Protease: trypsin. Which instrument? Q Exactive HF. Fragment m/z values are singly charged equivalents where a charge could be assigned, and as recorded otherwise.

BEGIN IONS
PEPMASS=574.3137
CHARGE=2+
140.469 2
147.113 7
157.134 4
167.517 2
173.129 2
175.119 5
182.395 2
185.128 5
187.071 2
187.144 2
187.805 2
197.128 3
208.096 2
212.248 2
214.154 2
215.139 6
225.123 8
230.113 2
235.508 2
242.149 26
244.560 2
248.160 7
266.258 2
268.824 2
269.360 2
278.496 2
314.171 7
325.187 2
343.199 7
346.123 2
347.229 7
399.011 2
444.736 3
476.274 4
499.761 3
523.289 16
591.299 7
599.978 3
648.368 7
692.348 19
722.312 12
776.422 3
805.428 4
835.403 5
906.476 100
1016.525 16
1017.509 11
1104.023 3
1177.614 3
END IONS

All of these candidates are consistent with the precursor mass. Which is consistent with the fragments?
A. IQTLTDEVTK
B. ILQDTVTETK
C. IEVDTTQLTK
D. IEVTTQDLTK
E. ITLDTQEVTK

A (IQTLTDEVTK). Ion matches (b and y): 10 for A, 2 for B, 2 for C, 3 for D and 5 for E.

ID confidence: very high
Marked peaks: 906.476 y8; 242.149 b2; 692.348 y6; 1016.525 y9-H2O; 1017.509 y9-NH3; 225.123 b2-NH3; 343.199 b3; 248.160 y2; 147.113 y1; 347.229 y3; 591.299 y5; 215.139 TL internal; 805.428 y7; 476.274 y4; 197.128 TL-H2O internal; 444.736 y8-H2O(2+); 325.187 b3-H2O; 346.123 TDE internal; 214.154 a2; 187.144 TL-CO internal; 230.113 QT internal